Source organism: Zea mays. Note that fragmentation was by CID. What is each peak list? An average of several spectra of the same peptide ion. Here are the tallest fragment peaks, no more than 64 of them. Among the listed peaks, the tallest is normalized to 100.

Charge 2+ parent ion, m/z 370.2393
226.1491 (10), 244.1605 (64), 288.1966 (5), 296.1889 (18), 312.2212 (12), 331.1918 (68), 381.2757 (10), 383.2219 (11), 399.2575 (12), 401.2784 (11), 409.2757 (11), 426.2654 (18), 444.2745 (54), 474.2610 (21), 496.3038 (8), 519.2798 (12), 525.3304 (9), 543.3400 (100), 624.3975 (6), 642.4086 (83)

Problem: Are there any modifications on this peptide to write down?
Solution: Negative.

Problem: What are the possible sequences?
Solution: PVVLSPK - secure

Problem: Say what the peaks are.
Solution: y2 244.1605, y3 331.1918, y4 444.2745, y5 543.3400, y6 642.4086, b3 296.1889, b4 409.2757, b5 496.3038, y2-18 226.1491, y4-18 426.2654, y5-18 525.3304, y6-18 624.3975, a4 381.2757, internal-VVL 312.2212, internal-VVLS 399.2575

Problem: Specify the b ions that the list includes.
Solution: b3, b4 and b5.

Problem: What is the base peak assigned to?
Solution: m/z 543.3400 is due to y5, that is, the last 5 residues (VLSPK), charge 1+.

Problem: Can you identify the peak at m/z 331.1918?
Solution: You are looking at y3 at m/z 331.1918, which corresponds to the last 3 residues (SPK), charge 1+.

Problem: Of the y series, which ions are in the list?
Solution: y2, y3, y4, y5 and y6.